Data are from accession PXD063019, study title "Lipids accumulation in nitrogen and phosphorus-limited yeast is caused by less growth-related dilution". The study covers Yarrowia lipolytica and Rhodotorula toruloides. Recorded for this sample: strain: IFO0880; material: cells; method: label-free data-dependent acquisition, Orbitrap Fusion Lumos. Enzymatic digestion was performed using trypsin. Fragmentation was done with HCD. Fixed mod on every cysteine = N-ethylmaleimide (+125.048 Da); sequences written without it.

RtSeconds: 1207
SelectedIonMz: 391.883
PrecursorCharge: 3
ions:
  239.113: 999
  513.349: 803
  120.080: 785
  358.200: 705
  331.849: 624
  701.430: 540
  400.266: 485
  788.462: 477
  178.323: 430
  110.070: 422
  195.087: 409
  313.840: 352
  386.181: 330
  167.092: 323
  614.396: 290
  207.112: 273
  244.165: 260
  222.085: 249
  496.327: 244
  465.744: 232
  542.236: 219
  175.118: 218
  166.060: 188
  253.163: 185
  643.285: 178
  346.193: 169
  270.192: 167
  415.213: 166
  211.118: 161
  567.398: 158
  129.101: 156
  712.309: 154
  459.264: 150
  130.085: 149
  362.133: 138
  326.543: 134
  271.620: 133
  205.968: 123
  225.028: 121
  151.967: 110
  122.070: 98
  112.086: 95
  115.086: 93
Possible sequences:
1. THFSSTLRPK, secure, 99%
Modified residues: none | Chemical formula: C52H84N16O15 | Calculated monoisotopic mass: 1172.6302 Da | Intensity explained: 63% | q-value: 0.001 | Observed mass: 1172.627 Da | Order not fixed by the main ion series: P9-K10
Assigned peaks: 244.165: y2, 400.266: y3, 513.349: y4, 614.396: y5, 701.430: y6, 788.462: y7, 358.200: y9(3+), 239.113: b2, 386.181: b3, 465.744: b8(2+), 129.101: y1-H2O, 130.085: y1-NH3, 496.327: y4-NH3, 459.264: y8-H2O(2+), 542.236: b5-H2O, 271.620: b5-H2O(2+), 643.285: b6-H2O, 211.118: a2, 270.192: LR internal, 110.070: H immonium, 112.086: R-NH3 immonium, 120.080: F immonium